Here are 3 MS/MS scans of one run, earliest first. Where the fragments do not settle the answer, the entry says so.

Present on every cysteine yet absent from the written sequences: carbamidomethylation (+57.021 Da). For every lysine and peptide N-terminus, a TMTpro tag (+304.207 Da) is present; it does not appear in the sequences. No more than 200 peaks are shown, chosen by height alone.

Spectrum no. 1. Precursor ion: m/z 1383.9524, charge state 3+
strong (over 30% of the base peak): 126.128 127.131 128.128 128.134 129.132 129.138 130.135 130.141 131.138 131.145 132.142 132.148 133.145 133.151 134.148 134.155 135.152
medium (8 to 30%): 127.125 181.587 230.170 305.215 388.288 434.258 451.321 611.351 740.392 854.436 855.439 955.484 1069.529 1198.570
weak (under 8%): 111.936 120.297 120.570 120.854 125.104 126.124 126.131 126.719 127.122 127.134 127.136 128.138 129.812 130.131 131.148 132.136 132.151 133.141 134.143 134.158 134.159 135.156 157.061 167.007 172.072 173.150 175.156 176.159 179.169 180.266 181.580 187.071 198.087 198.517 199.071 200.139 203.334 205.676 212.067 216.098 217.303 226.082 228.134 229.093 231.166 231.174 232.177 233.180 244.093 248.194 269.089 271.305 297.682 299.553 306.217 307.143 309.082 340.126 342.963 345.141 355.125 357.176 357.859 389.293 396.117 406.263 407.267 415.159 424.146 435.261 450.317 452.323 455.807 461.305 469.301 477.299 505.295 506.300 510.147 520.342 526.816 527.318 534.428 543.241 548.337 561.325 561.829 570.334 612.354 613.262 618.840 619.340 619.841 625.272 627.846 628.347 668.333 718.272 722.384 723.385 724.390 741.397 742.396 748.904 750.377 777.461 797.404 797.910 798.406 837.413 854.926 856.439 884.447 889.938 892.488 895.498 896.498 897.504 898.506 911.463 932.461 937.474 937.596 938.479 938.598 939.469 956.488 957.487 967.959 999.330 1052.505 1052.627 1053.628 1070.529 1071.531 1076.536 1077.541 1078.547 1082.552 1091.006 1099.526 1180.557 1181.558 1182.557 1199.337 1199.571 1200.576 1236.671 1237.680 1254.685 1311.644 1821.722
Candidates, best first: {"EAKDS(+79.97)DENNNSSSNNNGEENIENTNECK as its M+1 isotope": "outside chance", "EAKDSDENNNS(+79.97)SSNNNGEENIENTNECK as its M+1 isotope": "outside chance", "EAKDSDENNNSS(+79.97)SNNNGEENIENTNECK as its M+1 isotope": "outside chance", "EAKDSDENNNSSS(+79.97)NNNGEENIENTNECK as its M+1 isotope": "outside chance"}
Localization is not certain.
Organism: Plasmodium falciparum
Observed mass: 4148.835 Da (M+1 peak)
Fragment ions, assuming the first:
- y1, 451.321
- y2, 611.351
- y3, 740.392
- y4, 854.436
- y5, 955.484
- y6, 1069.529
- y7, 1198.570
- y8, 1311.644
- b1, 434.258
- b2, 505.295
- b3, 937.596
- b3^2, 469.301
- b4, 1052.627
- b4^2, 526.816
- y3-H2O, 722.384
- y4-NH3, 837.413
- y5-H2O, 937.474
- y6-NH3, 1052.505
- y7-H2O, 1180.557
- b5-H3PO4^2, 561.325
- b6-H3PO4, 1236.671
- b6-H3PO4^2, 618.840
- b9-H3PO4^2, 797.404
- a1, 406.263
- a2, 477.299
- internal NG, 172.072
- internal GE, 187.071
- internal NT-H2O, 198.087
- internal NI-CO, 200.139
- internal NT, 216.098
- internal EN-H2O, 226.082
- internal NI, 228.134
- internal NN, 229.093
- internal EN, 244.093
- internal ENT, 345.141
- internal ENI, 357.176
- internal NNGE, 415.159
- internal KD-CO, 520.342
- internal KD, 548.337
- cleaved tag, 305.215
- reporter ion, 126.124
- reporter ion, 126.128
- reporter ion, 126.131
- reporter ion, 127.122
- reporter ion, 127.125
- reporter ion, 127.131
- reporter ion, 127.134
- reporter ion, 127.136
- reporter ion, 128.128
- reporter ion, 128.134
- reporter ion, 128.138
- reporter ion, 129.132
- reporter ion, 129.138
- reporter ion, 130.131
- reporter ion, 130.135
- reporter ion, 130.141
- reporter ion, 131.138
- reporter ion, 131.145
- reporter ion, 131.148
- reporter ion, 132.136
- reporter ion, 132.142
- reporter ion, 132.148
- reporter ion, 132.151
- reporter ion, 133.141
- reporter ion, 133.145
- reporter ion, 133.151
- reporter ion, 134.143
- reporter ion, 134.148
- reporter ion, 134.155
- reporter ion, 134.158
- reporter ion, 134.159
- reporter ion, 135.152
- reporter ion, 135.156
- cleaved tag iso1, 306.217
- a1 iso1, 407.267
- b1 iso1, 435.261
- y1 iso1, 452.323
- b2 iso1, 506.300
- b4^2 iso1, 527.318
- b5-H3PO4^2 iso1, 561.829
- y2 iso1, 612.354
- b6-H3PO4^2 iso1, 619.340
- b6-H3PO4^2 iso2, 619.841
- y3-H2O iso1, 723.385
- y3-H2O iso2, 724.390
- y3 iso1, 741.397
- y3 iso2, 742.396
- b9-H3PO4^2 iso1, 797.910
- b9-H3PO4^2 iso2, 798.406
- y4 iso1, 855.439
- y4 iso2, 856.439
- y5-H2O iso1, 938.479
- b3 iso1, 938.598
- y5 iso1, 956.488
- y5 iso2, 957.487
- b4 iso1, 1053.628
- y6 iso1, 1070.529
- y6 iso2, 1071.531
- y7-H2O iso1, 1181.558
- y7-H2O iso2, 1182.557
- y7 iso1, 1199.571
- y7 iso2, 1200.576
- b6-H3PO4 iso1, 1237.680

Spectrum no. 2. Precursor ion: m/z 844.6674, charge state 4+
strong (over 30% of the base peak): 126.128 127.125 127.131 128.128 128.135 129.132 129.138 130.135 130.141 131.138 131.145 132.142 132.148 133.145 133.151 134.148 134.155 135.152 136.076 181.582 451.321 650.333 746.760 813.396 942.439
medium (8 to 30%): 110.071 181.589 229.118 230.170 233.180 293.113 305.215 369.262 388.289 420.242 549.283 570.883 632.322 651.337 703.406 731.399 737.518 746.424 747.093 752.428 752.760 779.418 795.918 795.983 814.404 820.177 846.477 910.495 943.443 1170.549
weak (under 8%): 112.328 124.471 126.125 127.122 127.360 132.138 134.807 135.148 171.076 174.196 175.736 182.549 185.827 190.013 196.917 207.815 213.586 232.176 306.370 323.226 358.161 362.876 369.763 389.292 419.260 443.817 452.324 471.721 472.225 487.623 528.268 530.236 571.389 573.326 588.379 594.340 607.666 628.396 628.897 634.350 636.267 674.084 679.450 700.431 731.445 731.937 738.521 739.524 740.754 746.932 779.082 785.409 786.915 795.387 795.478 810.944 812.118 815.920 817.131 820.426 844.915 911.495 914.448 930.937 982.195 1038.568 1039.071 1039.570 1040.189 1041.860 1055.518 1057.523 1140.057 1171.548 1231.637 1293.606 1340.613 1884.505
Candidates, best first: {"DETYEIDSTVENDS(+79.97)HDGSLKK as its M+1 isotope": "probable"}
Backbone bonds with an ion: 10 of 20
Organism: Plasmodium falciparum
Observed mass: 3374.640 Da (M+1 peak)
Fragment ions:
- y1, 451.321
- y5^2, 570.883
- y6^2, 628.396
- b1, 420.242
- b2, 549.283
- b3, 650.333
- b4, 813.396
- b5, 942.439
- b6, 1055.518
- b7, 1170.549
- y8-H3PO4^2, 731.445
- y11-H3PO4^2, 910.495
- b3-H2O, 632.322
- b4-H2O, 795.387
- b9-H2O, 1340.613
- a5, 914.448
- internal EID, 358.161
- immonium H, 110.071
- immonium Y, 136.076
- cleaved tag, 305.215
- reporter ion, 126.125
- reporter ion, 126.128
- reporter ion, 127.122
- reporter ion, 127.125
- reporter ion, 127.131
- reporter ion, 128.128
- reporter ion, 128.135
- reporter ion, 129.132
- reporter ion, 129.138
- reporter ion, 130.135
- reporter ion, 130.141
- reporter ion, 131.138
- reporter ion, 131.145
- reporter ion, 132.138
- reporter ion, 132.142
- reporter ion, 132.148
- reporter ion, 133.145
- reporter ion, 133.151
- reporter ion, 134.148
- reporter ion, 134.155
- reporter ion, 135.148
- reporter ion, 135.152
- y1 iso1, 452.324
- y5^2 iso1, 571.389
- y6^2 iso1, 628.897
- b3 iso1, 651.337
- b4 iso1, 814.404
- b5 iso1, 943.443
- b7 iso1, 1171.548

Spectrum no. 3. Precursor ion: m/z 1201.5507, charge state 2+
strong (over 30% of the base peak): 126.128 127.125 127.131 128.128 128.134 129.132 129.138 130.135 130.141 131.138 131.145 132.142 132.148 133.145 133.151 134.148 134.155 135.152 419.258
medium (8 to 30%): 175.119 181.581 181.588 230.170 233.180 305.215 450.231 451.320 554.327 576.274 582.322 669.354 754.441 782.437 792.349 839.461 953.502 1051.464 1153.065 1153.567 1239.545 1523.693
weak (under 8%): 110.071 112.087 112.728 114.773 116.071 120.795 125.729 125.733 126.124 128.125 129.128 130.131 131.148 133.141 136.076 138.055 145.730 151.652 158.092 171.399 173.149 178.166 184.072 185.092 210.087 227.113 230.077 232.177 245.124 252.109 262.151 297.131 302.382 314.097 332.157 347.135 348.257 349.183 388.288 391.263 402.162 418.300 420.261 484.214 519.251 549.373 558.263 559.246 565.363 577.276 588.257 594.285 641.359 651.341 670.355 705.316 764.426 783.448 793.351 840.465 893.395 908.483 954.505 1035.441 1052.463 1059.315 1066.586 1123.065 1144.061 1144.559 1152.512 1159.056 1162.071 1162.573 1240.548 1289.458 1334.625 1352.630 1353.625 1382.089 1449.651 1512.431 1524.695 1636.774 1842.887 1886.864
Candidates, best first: {"NYSLGNLS(+79.97)TGTTSQGSTSSR": "favoured", "NYSLGNLST(+79.97)GTTSQGSTSSR": "outside chance"}
Localization is not certain.
Organism: Plasmodium falciparum
Observed mass: 2401.087 Da
Fragment ions, assuming the first:
- y1, 175.119
- y2, 262.151
- y3, 349.183
- y4, 450.231
- y6, 594.285
- b1, 419.258
- b2, 582.322
- b3, 669.354
- b4, 782.437
- b5, 839.461
- b6, 953.502
- b7, 1066.586
- b9, 1334.625
- y1-NH3, 158.092
- y2-NH3, 245.124
- y3-NH3, 332.157
- y5-H2O, 519.251
- y6-H2O, 576.274
- y7-NH3, 705.316
- y8-NH3, 792.349
- y9-NH3, 893.395
- y11-NH3, 1051.464
- y12-NH3, 1152.512
- b3-H2O, 651.341
- b4-H2O, 764.426
- a1, 391.263
- a2, 554.327
- a3, 641.359
- a4, 754.441
- immonium R-NH3, 112.087
- immonium Y, 136.076
- cleaved tag, 305.215
- reporter ion, 126.124
- reporter ion, 126.128
- reporter ion, 127.125
- reporter ion, 127.131
- reporter ion, 128.125
- reporter ion, 128.128
- reporter ion, 128.134
- reporter ion, 129.128
- reporter ion, 129.132
- reporter ion, 129.138
- reporter ion, 130.131
- reporter ion, 130.135
- reporter ion, 130.141
- reporter ion, 131.138
- reporter ion, 131.145
- reporter ion, 131.148
- reporter ion, 132.142
- reporter ion, 132.148
- reporter ion, 133.141
- reporter ion, 133.145
- reporter ion, 133.151
- reporter ion, 134.148
- reporter ion, 134.155
- reporter ion, 135.152
- b1 iso1, 420.261
- y6-H2O iso1, 577.276
- b3 iso1, 670.355
- b4 iso1, 783.448
- y8-NH3 iso1, 793.351
- b5 iso1, 840.465
- b6 iso1, 954.505
- y11-NH3 iso1, 1052.463

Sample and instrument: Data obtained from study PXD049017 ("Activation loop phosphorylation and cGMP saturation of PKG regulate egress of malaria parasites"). Taxonomy: Plasmodium falciparum 3D7. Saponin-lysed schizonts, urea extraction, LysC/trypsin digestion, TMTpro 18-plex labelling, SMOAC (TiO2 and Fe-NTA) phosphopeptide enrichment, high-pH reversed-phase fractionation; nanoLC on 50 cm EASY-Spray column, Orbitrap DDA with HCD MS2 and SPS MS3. Sample conditions: strain: 3D7; material: schizonts; treatment: compound 2 for 2 h then washout for 15 min; extract: phosphopeptides (SMOAC TiO2 and Fe-NTA), high pH reversed-phase fraction; tmt mix: PKG-GFP control, pkg T695A and pkg T695E lines (rapamycin treated), 3 biological x 2 technical replicates; fraction: 4. The peptides result from digestion with trypsin. Instrument: Orbitrap Eclipse, HCD.